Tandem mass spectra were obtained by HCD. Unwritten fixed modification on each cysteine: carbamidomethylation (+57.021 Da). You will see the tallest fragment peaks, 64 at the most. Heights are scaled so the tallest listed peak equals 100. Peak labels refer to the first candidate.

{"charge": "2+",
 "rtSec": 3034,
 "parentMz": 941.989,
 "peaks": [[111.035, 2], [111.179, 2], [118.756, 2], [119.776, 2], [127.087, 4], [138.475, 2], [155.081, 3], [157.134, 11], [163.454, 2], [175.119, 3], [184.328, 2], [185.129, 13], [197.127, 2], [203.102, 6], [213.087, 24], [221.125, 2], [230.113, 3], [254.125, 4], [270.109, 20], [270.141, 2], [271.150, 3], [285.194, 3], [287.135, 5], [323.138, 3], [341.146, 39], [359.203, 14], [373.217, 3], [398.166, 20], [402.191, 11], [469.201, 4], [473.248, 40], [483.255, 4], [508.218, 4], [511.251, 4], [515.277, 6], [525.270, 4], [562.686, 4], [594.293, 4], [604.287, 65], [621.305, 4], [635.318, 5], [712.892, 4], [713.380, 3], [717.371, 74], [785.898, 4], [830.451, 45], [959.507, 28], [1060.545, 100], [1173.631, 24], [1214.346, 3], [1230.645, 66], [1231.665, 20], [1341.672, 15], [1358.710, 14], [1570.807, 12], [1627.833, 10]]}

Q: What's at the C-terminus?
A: The residue is serine (S).

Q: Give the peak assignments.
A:
m/z 203.10: y2 +PS
m/z 359.20: y3 +R
m/z 473.25: y4 +N
m/z 604.29: y5 +M
m/z 717.37: y6 +L
m/z 830.45: y7 +I
m/z 959.51: y8 +E
m/z 1060.55: y9 +T
m/z 1173.63: y10 +I
m/z 1230.65: y11 +G
m/z 1358.71: y12 +Q
m/z 785.90: y14^2 +PD
m/z 185.13: b2 +AL
m/z 525.27: b6
m/z 1341.67: y12-NH3
m/z 635.32: b7-H2O
m/z 157.13: a2
m/z 127.09: internal-GP-CO
m/z 155.08: internal-GP
m/z 213.09: internal-PD
m/z 270.11: internal-GPD
m/z 271.15: internal-NR
m/z 341.15: internal-PDQ
m/z 398.17: internal-GPDQ
m/z 402.19: internal-MNR
m/z 511.25: internal-PDQGI
m/z 515.28: internal-LMNR

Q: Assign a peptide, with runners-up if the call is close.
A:
  ALAGPDQGITEILMNRPS (confident, 99%)

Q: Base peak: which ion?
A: m/z 1060.545: y9, the last 9 residues (TEILMNRPS), charge 1+.

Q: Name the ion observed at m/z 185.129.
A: It is b2 at m/z 185.129: the first 2 residues (AL), charge 1+.

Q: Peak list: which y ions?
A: y2, y3, y4, y5, y6, y7, y8, y9, y10, y11, y12 and y14.

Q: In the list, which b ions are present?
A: b2 and b6.